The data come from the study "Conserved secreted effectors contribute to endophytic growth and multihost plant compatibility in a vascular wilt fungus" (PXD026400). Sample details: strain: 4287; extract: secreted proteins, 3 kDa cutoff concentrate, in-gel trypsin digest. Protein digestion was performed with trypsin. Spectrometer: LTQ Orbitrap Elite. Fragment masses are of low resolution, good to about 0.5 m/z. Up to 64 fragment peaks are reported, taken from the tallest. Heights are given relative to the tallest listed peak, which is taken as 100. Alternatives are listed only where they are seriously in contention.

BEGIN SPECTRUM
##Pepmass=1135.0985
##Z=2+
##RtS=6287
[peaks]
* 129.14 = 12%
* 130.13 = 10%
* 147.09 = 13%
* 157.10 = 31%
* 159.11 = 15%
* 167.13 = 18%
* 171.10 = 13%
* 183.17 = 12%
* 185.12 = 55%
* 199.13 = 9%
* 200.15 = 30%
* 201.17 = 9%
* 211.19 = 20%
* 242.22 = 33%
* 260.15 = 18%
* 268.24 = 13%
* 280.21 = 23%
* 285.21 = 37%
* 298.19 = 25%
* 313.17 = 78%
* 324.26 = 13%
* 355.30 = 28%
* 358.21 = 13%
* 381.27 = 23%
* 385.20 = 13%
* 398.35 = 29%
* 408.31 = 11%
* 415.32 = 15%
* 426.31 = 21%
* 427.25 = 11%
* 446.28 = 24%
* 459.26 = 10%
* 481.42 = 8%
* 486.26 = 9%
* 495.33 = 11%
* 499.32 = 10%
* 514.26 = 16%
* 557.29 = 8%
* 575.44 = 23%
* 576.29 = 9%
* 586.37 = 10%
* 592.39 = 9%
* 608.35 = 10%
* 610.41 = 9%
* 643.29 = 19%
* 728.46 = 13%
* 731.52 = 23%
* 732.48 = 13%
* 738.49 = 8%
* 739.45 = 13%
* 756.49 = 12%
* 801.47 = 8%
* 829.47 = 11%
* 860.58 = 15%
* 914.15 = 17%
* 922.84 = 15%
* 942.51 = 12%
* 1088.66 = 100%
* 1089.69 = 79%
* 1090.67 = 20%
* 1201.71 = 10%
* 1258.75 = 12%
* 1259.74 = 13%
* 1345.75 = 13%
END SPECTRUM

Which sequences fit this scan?
ALIGAPSISNSGLPMEGVEWLK
Assignment confidence: 99%
Also possible: none found

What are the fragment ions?
129.14,y1-H2O+
147.09,y1+
157.10,a2+
159.11,imm(W)
167.13,b2-H2O+
185.12,b2+
242.22,y2-H2O+
260.15,y2+
280.21,b3-H2O+
298.19,b3+
355.30,b4+
398.35,a5+
408.31,b5-H2O+
426.31,b5+
446.28,y3+
495.33,a6+
557.29,y4-H2O+
575.44,y4+
576.29,y4+ iso1
592.39,b7-H2O+
610.41,b7+
731.52,y6+
732.48,y6+ iso1
860.58,y7+
922.84,y17++
1088.66,y9+
1089.69,y9+ iso1
1201.71,y10+
1258.75,y11+
1345.75,y12+